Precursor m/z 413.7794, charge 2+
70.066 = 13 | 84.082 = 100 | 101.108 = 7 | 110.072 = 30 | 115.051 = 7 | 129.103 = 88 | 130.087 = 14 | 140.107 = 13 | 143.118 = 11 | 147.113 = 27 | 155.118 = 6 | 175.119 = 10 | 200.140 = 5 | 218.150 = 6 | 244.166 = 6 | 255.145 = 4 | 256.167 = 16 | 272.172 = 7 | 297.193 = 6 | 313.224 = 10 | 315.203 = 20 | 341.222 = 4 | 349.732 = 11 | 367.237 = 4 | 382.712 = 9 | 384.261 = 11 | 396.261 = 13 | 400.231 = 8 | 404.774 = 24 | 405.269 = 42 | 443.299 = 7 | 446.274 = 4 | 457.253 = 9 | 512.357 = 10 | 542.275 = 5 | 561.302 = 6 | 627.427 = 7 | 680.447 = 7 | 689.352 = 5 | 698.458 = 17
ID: KAK[Propionyl]KPAK (prob. 90%)
Elemental formula: C38H71N11O9
Calculated monoisotopic mass: 825.5436 Da
Mass error: +0.8 ppm
Matched intensity: 70%
Bonds covered: 6 of 6
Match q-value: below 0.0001
Organism: Homo sapiens
Annotation: 147.11 (y1), 218.15 (y2), 315.20 (y3), 443.30 (y4), 698.46 (y6), 349.73 (y6^2+), 200.14 (b2), 384.26 (b3), 512.36 (b4), 680.45 (b6), 129.10 (y1-18), 130.09 (y1-17), 297.19 (y3-18), 341.22 (y6-17^2+), 367.24 (b3-17), 101.11 (a1), 404.77 (precursor-18^2+), 405.27 (precursor-17^2+), 70.07 (imm(P)), 84.08 (imm(K-17))

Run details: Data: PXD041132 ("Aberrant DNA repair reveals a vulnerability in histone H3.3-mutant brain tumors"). Source organism: Homo sapiens. Conditions of this sample: strain: U2OS; material: cells (histone gel bands from total extract). Peptides were generated by digestion with trypsin. Acquisition details: instrument Q Exactive HF, fragmentation HCD.